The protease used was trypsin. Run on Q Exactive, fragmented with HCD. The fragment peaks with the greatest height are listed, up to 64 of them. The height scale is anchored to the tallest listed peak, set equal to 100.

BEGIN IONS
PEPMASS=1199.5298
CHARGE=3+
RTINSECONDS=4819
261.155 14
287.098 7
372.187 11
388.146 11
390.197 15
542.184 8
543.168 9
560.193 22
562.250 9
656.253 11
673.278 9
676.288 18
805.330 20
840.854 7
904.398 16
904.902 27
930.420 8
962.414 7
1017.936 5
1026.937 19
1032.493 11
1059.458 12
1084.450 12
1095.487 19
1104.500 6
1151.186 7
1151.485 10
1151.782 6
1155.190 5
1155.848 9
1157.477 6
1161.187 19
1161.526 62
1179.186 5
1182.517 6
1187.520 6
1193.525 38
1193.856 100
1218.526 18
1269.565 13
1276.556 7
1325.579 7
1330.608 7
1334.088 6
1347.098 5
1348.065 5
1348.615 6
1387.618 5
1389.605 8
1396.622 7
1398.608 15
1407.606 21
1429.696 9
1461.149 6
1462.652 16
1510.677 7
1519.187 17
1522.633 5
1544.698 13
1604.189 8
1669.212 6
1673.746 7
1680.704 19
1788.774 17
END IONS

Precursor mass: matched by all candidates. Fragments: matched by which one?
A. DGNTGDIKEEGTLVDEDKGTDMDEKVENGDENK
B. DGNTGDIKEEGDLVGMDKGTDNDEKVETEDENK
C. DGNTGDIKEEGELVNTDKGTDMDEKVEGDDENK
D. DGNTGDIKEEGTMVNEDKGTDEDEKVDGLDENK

A; DGNTGDIKEEGTLVDEDKGTDMDEKVENGDENK. b and y ions matched to peaks: 38 for A, 14 for B, 14 for C and 14 for D.

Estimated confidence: very high
Fragment annotation:
1193.856,prec-NH3^3
1161.526,y10
1193.525,prec-H2O^3
904.902,y16^2
560.193,b6
1407.606,y12
805.330,y7
1095.487,b21^2
1161.187,y32^3
1680.704,y15
1026.937,y18^2
676.288,y6
1218.526,b23^2
1519.187,y27^2
1788.774,b17
1462.652,y26^2
904.398,y8
390.197,y3
1398.608,y25^2
261.155,y2
1544.698,b15
1269.565,y23^2
1084.450,y19^2
1059.458,b10
1032.493,y9
656.253,b7-NH3
388.146,b4
372.187,y3-H2O
543.168,b6-NH3
562.250,y5
673.278,b7
1389.605,y12-H2O
1604.189,b30^2
930.420,b9
542.184,b6-H2O
1510.677,y27-NH3^2
840.854,y15^2
1276.556,y11
962.414,y17^2
1396.622,b26^2
1673.746,b16
287.098,b3
1325.579,y24-NH3^2
1330.608,b13
1334.088,y24^2
1461.149,b27^2
1347.098,b25^2
1522.633,y13
1387.618,b26-H2O^2
1017.936,y18-H2O^2